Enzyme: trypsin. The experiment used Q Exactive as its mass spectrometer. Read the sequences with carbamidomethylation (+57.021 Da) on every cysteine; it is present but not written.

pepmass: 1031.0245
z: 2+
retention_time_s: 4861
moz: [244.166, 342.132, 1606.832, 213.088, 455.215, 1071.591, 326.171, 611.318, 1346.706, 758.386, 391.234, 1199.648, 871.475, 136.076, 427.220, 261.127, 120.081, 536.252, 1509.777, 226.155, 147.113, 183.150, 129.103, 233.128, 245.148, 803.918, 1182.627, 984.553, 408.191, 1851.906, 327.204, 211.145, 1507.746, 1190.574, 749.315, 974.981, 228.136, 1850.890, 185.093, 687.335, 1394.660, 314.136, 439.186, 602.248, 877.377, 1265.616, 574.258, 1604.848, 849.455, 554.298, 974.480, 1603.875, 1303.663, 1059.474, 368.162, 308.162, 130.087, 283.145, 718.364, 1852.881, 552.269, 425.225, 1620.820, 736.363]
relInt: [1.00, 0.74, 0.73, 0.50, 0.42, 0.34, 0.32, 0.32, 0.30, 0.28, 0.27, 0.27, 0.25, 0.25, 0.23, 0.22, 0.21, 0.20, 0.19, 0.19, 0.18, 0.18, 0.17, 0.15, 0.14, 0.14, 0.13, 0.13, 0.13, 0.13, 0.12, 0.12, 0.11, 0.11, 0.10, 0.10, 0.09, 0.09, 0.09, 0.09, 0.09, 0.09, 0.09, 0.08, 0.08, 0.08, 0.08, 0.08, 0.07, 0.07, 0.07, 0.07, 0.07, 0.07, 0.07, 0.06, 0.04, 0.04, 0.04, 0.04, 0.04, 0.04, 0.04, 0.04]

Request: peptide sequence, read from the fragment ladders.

Neutral precursor mass: 2060.034 Da, from m/z 1031.0245 at charge 2+.

Start at 19.018 (water plus a proton) and follow the y series from the C-terminus:
y1 147.113: +128.095 = K
y2 244.166: +97.053 = P
y3 391.234: +147.068 = F
y4 554.298: +163.064 = Y
y5 611.318: +57.020 = G
y6 758.386: +147.068 = F
y7 871.475: +113.089 = L/I
y8 984.553: +113.078 = L/I
y9 1071.591: +87.038 = S
y10 1199.648: +128.057 = Q
y11 1346.706: +147.058 = F
y12 1509.777: +163.071 = Y
y13 1606.832: +97.055 = P
y15 1850.890: +244.058 = a gap that could be D + E
MH+ minus the last y ion: 210.15 = a gap that could be L/I + P

With a proton (1.007) as the starting point, the b ladder from the N-terminus reads:
b2 211.145: +210.138 = a gap that could be L/I + P
b3 326.171: +115.026 = D
b4 455.215: +129.044 = E
b5 552.269: +97.054 = P
b(n) 1190.574: +638.305 = a gap (residues unknown)
b(n) 1303.663: +113.089 = L/I
b(n) 1507.746: +204.083 = a gap that could be F + G

So far the sequence reads {210.138}DEPYFQSLLFGYFPK, with masses in place of the unread parts. Any L could be I.

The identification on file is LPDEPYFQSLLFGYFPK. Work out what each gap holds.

The gap of 210.138 is LP, calculated 210.137.
Total: 2060.030 Da calculated, 2060.034 Da from the precursor.

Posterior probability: 99%
Fragment ions: immonium F at 120.081, y1-H2O+ at 129.103, y1-NH3+ at 130.087, immonium Y at 136.076, y1+ at 147.113, a2+ at 183.150, int(PD-CO) at 185.093, b2+ at 211.145, int(PD) at 213.088, y2-H2O+ at 226.155, y2+ at 244.166, b3-H2O+ at 308.162, b3+ at 326.171, int(PDE) at 342.132, int(FGY) at 368.162, y3+ at 391.234, int(PYF) at 408.191, a4+ at 427.220, int(PDEP) at 439.186, b4+ at 455.215, int(PYFQ) at 536.252, b5+ at 552.269, y4+ at 554.298, int(PDEPY) at 602.248, y5+ at 611.318, int(PYFQSL) at 736.363, int(PDEPYF) at 749.315, y6+ at 758.386, y13++ at 803.918, y7+ at 871.475, y16++ at 974.480, y16++ M+1 at 974.981, y8+ at 984.553, b9-H2O+ at 1059.474, y9+ at 1071.591, y10-NH3+ at 1182.627, b10+ at 1190.574, y10+ at 1199.648, b11+ at 1303.663, y11+ at 1346.706, b13+ at 1507.746, y12+ at 1509.777, y13+ at 1606.832, y15+ at 1850.890, y15+ M+1 at 1851.906